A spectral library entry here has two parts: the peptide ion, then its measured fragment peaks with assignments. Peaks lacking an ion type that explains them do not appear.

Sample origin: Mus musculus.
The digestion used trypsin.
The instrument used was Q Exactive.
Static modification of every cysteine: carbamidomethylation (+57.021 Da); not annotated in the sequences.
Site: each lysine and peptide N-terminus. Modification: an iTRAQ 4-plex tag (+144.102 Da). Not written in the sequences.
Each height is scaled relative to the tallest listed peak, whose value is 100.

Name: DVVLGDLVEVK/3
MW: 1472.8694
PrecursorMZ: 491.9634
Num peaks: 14
102.06 6 immonium E
145.11 23 whole tag
232.14 5 a1
260.14 8 b1
291.21 100 y1
359.20 8 b2
390.28 21 y2
458.27 24 b3
501.32 14 y3-H2O
519.33 27 y3
571.36 7 b4
618.40 5 y4
628.38 8 b5
743.41 36 b6
Posterior probability: 0.99